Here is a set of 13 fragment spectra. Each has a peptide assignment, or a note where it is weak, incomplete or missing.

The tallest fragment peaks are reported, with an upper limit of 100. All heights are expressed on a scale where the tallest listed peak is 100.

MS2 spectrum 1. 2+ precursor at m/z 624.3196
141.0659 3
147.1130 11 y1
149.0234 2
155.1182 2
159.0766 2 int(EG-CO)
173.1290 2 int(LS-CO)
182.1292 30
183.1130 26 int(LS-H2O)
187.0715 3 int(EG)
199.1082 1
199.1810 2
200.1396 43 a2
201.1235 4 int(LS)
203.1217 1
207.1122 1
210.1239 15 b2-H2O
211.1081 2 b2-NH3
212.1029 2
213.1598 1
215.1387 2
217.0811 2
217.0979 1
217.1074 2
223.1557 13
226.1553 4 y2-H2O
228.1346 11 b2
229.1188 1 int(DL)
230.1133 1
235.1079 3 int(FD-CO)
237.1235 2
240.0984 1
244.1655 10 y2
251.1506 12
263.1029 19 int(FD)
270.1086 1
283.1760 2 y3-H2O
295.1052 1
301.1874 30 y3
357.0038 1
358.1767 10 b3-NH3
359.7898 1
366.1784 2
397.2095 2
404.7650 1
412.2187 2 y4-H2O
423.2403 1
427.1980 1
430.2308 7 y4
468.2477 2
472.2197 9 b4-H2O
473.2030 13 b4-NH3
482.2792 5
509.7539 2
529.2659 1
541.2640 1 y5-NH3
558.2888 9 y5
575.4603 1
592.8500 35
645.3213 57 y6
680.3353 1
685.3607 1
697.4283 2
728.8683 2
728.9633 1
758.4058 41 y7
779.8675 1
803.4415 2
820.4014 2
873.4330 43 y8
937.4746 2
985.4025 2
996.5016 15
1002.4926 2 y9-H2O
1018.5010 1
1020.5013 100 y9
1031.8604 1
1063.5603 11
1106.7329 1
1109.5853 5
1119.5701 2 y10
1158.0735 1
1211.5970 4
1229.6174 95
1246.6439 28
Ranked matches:
1. QVFDLSQEGPK	confident

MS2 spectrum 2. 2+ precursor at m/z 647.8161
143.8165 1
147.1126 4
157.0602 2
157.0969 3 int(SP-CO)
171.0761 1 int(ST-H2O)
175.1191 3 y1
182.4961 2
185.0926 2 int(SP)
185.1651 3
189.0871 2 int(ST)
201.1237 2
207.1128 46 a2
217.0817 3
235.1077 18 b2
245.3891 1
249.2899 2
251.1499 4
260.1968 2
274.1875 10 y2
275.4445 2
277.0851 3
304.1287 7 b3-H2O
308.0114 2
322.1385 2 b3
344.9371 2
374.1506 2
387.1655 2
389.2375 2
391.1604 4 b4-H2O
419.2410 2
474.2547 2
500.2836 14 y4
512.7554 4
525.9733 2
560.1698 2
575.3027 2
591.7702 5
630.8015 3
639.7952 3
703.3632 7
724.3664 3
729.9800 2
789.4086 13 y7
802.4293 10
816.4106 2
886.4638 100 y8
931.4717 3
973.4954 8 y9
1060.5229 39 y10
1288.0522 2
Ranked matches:
1. AYSSPSTTPEVR	confident

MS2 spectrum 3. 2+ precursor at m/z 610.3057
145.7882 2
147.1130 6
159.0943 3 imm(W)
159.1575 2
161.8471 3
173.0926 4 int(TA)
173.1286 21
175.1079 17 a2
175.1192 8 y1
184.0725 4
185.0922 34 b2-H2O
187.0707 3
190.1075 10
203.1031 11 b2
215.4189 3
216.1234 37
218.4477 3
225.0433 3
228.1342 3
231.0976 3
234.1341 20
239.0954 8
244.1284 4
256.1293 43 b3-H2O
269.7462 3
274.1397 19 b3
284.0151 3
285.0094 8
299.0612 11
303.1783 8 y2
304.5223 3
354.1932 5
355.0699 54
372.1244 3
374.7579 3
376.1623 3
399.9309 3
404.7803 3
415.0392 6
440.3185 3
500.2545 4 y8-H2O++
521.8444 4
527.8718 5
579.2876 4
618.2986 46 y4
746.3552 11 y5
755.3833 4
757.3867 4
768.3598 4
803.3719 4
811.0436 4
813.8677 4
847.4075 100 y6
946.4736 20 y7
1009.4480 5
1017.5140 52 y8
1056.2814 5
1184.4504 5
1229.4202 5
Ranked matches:
1. TTAVTQWEQR	confident

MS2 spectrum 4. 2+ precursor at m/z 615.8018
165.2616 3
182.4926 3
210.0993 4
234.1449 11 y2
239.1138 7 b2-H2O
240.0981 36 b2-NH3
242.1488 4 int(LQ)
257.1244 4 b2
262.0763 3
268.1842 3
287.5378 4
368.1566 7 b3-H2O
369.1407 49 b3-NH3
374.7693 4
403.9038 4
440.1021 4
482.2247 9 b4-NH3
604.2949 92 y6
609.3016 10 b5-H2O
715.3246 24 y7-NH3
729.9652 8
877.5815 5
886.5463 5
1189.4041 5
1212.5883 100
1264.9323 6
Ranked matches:
1. QQELQPSGESK	probable

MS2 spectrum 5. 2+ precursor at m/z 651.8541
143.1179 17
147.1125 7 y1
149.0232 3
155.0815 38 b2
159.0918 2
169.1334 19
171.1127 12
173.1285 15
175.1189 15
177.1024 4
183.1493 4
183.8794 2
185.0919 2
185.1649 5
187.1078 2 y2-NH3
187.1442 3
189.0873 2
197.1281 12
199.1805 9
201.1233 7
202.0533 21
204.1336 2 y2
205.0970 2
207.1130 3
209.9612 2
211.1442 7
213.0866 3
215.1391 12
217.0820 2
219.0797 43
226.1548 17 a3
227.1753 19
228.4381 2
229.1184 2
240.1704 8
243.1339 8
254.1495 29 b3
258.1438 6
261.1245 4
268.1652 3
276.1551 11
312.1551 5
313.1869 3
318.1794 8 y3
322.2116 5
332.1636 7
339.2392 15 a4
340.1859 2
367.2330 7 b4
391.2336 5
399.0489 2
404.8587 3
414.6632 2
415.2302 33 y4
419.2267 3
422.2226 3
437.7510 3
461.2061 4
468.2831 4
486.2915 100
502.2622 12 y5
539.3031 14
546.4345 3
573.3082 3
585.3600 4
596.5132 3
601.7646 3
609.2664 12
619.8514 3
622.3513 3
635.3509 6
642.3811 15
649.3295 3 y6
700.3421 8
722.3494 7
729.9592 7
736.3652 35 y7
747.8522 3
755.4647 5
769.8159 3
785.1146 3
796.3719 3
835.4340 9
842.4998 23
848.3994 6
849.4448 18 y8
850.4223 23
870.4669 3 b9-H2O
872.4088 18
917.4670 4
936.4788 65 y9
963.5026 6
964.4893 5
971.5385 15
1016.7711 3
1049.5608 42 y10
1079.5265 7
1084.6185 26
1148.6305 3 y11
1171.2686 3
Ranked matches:
1. GPVLSLSFSPNGK	confident

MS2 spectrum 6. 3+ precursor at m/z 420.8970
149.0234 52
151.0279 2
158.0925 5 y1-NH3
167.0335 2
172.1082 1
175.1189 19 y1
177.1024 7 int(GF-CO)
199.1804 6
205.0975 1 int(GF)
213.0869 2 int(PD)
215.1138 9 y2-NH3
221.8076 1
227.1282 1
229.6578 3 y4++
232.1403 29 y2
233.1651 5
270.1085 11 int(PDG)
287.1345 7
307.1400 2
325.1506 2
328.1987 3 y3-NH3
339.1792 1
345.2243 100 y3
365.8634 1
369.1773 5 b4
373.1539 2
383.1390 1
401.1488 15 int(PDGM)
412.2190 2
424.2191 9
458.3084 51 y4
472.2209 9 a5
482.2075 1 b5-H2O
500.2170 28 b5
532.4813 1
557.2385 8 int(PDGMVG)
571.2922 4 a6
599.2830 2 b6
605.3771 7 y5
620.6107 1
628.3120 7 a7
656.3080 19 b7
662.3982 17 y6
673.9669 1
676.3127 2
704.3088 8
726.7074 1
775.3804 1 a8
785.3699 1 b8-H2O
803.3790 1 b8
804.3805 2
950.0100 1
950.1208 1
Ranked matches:
1. VPDGMVGFIIGR	confident

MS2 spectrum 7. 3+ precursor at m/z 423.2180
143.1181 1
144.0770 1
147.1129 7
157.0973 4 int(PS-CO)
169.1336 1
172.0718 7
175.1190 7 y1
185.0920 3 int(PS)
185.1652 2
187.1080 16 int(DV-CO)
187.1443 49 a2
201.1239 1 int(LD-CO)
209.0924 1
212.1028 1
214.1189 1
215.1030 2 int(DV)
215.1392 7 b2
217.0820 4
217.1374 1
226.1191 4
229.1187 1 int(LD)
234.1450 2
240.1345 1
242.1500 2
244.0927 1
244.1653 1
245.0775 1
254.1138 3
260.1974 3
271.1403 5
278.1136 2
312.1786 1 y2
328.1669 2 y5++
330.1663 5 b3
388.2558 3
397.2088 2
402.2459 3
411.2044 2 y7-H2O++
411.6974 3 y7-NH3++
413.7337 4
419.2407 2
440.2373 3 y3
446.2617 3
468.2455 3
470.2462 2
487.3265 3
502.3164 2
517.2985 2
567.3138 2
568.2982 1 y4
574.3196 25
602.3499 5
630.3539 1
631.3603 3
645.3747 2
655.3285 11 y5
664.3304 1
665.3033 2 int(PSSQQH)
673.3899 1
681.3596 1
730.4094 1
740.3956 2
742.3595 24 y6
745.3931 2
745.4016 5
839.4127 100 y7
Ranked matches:
1. TLDVPSSQQHR	confident

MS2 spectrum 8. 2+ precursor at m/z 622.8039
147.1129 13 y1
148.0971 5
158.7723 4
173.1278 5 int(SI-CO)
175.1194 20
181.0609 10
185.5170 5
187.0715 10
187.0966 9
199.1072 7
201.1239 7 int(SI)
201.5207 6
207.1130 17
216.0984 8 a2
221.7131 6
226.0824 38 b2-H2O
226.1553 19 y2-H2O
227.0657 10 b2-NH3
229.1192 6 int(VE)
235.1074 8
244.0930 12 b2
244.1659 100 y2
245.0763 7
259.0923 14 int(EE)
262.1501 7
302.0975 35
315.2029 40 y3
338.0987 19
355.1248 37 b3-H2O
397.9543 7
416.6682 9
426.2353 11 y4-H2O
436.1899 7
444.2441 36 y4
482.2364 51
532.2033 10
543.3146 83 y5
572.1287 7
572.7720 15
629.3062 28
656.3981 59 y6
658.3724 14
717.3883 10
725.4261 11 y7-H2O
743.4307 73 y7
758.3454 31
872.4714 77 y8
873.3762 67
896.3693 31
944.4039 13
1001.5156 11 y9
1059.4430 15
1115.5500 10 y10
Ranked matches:
1. ENEESIVEAPK	confident

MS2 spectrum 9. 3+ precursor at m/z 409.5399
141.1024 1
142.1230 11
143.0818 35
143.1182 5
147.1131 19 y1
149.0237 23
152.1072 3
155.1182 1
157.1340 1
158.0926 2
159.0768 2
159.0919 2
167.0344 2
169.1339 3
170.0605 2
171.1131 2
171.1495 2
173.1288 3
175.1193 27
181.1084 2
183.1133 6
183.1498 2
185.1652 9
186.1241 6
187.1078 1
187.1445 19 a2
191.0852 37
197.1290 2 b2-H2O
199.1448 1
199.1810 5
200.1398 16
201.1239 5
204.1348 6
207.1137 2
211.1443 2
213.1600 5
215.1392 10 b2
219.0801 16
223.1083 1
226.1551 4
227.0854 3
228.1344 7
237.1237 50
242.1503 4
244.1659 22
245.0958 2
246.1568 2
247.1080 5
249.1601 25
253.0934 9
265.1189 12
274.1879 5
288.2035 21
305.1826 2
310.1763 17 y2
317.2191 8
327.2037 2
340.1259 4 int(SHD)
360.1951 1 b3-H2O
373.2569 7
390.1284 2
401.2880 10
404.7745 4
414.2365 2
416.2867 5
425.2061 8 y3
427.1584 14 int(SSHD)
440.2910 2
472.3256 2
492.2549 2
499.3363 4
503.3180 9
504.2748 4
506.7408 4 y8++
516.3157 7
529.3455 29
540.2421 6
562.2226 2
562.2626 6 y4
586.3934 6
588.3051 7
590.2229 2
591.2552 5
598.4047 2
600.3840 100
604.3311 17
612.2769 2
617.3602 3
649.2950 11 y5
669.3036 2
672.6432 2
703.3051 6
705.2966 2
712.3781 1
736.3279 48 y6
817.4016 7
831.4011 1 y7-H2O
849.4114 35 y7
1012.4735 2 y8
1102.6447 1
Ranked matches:
1. LTYLSSHDYK	confident

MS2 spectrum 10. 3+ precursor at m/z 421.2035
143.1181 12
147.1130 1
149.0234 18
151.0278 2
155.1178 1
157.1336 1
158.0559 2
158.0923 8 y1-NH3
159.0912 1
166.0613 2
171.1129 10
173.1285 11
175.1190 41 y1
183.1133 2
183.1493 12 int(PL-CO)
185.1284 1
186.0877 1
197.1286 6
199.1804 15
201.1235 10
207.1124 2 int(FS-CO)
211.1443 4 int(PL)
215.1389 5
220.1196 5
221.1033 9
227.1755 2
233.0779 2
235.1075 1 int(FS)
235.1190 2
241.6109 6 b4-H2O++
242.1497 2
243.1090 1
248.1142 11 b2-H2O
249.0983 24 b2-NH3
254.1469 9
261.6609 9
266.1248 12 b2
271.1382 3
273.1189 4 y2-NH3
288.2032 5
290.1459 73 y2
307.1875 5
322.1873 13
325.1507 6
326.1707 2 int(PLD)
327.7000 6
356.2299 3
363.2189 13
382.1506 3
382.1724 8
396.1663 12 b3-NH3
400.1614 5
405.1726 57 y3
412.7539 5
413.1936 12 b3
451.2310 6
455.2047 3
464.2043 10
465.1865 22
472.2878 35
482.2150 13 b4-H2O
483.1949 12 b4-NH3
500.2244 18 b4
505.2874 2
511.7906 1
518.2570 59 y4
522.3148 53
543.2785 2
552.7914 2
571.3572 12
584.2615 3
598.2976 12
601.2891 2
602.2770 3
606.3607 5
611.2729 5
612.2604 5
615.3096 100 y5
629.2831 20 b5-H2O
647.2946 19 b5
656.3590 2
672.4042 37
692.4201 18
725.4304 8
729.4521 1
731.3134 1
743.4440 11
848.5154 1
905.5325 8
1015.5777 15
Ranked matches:
1. QHFSFPLDDR	confident

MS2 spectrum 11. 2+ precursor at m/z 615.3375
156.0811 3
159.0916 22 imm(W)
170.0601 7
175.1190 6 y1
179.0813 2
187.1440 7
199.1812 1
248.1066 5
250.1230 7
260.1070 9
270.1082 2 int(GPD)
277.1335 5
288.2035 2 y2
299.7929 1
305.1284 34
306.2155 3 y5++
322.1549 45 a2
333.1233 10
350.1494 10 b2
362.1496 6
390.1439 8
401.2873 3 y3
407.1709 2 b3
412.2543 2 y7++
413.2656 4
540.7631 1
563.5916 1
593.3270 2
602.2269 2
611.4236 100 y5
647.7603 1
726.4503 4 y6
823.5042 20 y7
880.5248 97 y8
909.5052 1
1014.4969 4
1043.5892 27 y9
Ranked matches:
1. WYGPDPILIR	confident

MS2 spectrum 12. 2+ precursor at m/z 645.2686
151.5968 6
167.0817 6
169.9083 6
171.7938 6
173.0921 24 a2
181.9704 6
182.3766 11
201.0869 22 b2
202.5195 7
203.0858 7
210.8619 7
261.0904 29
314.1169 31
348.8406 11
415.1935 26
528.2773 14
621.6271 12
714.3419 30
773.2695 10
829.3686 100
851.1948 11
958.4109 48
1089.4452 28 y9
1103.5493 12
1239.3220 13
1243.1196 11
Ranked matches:
1. [Acetyl]-ASDTPGFYM[Oxidation]DK	possible

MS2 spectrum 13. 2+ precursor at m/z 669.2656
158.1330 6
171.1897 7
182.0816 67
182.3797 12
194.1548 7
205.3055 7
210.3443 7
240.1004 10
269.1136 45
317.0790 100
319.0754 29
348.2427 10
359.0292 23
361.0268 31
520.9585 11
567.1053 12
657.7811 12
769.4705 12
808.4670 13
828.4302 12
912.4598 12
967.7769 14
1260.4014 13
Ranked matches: no reliable match

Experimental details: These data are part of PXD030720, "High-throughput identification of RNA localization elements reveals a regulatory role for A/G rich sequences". Organism: Mus musculus. The study identifies RNA sequence elements in mouse 3′ UTRs that direct transcripts to neurites, using a massively parallel reporter assay in neuronal cell lines. Proteins binding the identified localization elements were found by pull-down with desthiobiotinylated RNA probes from lysates of differentiated CAD or N2a cells, followed by LC-MS/MS. Protein digestion was performed with trypsin. Instrument used: Q Exactive HF. These are deconvoluted peaks, so an ion of higher charge, the precursor included, can appear at its 1+ m/z.